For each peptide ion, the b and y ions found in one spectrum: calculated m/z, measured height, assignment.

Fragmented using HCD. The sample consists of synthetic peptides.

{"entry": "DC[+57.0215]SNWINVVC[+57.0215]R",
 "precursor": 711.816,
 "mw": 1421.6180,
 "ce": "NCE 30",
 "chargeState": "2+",
 "mass": [175.119, 276.065, 335.150, 434.218, 477.140, 533.286, 647.329, 663.219, 760.413, 946.493, 1060.536, 1147.568],
 "height": [21, 38, 44, 58, 11, 18, 100, 29, 100, 48, 28, 44],
 "assignment": ["y1+", "b2+", "y2+", "y3+", "b4+", "y4+", "y5+", "b5+", "y6+", "y7+", "y8+", "y9+"]}

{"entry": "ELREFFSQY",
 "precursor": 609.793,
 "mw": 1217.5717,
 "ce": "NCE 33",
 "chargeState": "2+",
 "mass": [182.081, 243.134, 310.140, 338.177, 397.172, 399.235, 411.711, 455.227, 528.278, 675.346, 822.414, 909.446, 976.452, 1037.505],
 "height": [81, 2, 12, 3, 5, 17, 4, 5, 20, 79, 100, 58, 6, 39],
 "assignment": ["y1+", "b2+", "y2+", "b5++", "y3+", "b3+", "b6++", "b7++", "b4+", "b5+", "b6+", "b7+", "y7+", "b8+"]}

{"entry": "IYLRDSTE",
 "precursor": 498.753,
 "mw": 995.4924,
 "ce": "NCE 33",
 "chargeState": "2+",
 "mass": [148.060, 249.108, 277.155, 607.268, 661.367, 720.352, 748.399, 849.446, 883.416],
 "height": [18, 6, 11, 15, 3, 100, 9, 6, 81],
 "assignment": ["y1+", "y2+", "b2+", "y5+", "b5+", "y6+", "b6+", "b7+", "y7+"]}

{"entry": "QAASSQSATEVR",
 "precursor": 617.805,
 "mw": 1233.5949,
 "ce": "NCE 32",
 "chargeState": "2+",
 "mass": [175.119, 200.103, 271.140, 274.187, 358.172, 395.706, 403.230, 439.222, 445.204, 504.278, 573.263, 575.315, 662.347, 790.405, 877.437, 964.469, 1035.506, 1106.544],
 "height": [18, 39, 25, 42, 4, 3, 13, 2, 4, 27, 1, 35, 100, 48, 61, 71, 88, 14],
 "assignment": ["y1+", "b2+", "b3+", "y2+", "b4+", "y7++", "y3+", "y8++", "b5+", "y4+", "b6+", "y5+", "y6+", "y7+", "y8+", "y9+", "y10+", "y11+"]}

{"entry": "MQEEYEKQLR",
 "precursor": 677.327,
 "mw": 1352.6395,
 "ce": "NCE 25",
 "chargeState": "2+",
 "mass": [175.119, 260.106, 288.203, 389.149, 416.262, 518.192, 544.357, 547.777, 611.807, 673.399, 836.462, 965.505, 1094.548, 1179.535],
 "height": [5, 58, 5, 24, 14, 9, 28, 32, 39, 8, 38, 39, 100, 6],
 "assignment": ["y1+", "b2+", "y2+", "b3+", "y3+", "b4+", "y4+", "y8++", "y9++", "y5+", "y6+", "y7+", "y8+", "b9+"]}

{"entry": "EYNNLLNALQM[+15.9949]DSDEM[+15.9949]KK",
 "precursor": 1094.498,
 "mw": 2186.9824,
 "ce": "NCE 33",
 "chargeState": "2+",
 "mass": [147.113, 275.208, 521.199, 634.283, 753.345, 868.372, 932.447, 1015.407, 1256.550, 1327.587, 1441.630],
 "height": [16, 23, 29, 100, 19, 25, 19, 26, 19, 21, 21],
 "assignment": ["y1+", "y2+", "b4+", "b5+", "y6+", "y7+", "b8+", "y8+", "y10+", "y11+", "y12+"]}

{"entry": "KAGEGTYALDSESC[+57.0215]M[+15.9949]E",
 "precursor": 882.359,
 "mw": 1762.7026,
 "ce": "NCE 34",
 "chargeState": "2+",
 "mass": [148.060, 200.139, 257.161, 295.096, 386.203, 443.225, 455.126, 503.746, 542.159, 544.273, 547.262, 707.336, 758.233, 778.373, 891.457, 1006.484, 1093.516, 1222.559, 1309.591],
 "height": [6, 5, 3, 100, 9, 4, 47, 4, 18, 11, 3, 20, 3, 35, 29, 33, 7, 13, 7],
 "assignment": ["y1+", "b2+", "b3+", "y2+", "b4+", "b5+", "y3+", "b10++", "y4+", "b6+", "b11++", "b7+", "y6+", "b8+", "b9+", "b10+", "b11+", "b12+", "b13+"]}

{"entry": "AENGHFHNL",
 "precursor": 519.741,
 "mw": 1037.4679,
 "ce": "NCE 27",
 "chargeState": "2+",
 "mass": [132.102, 201.087, 246.145, 315.130, 334.169, 362.680, 372.151, 383.204, 397.172, 419.701, 454.194, 484.223, 509.210, 530.272, 656.279, 667.331, 724.353, 793.338, 838.395, 907.381, 967.438],
 "height": [5, 50, 36, 6, 5, 5, 4, 14, 30, 69, 100, 26, 18, 23, 13, 17, 26, 48, 61, 6, 4],
 "assignment": ["y1+", "b2+", "y2+", "b3+", "y5++", "y6++", "b4+", "y3+", "b7++", "y7++", "b8++", "y8++", "b5+", "y4+", "b6+", "y5+", "y6+", "b7+", "y7+", "b8+", "y8+"]}

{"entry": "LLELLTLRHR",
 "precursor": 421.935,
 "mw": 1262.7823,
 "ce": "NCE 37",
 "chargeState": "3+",
 "mass": [175.119, 227.175, 234.643, 291.185, 312.178, 341.709, 356.218, 398.251, 454.793, 468.279, 519.314, 575.856, 581.363, 682.411, 795.495, 796.518, 908.579],
 "height": [100, 23, 1, 5, 31, 10, 15, 20, 58, 3, 100, 55, 4, 12, 10, 5, 3],
 "assignment": ["y1+", "b2+", "y3++", "y4++", "y2+", "y5++", "b3+", "y6++", "y7++", "y3+", "y8++", "y9++", "y4+", "y5+", "y6+", "b7+", "y7+"]}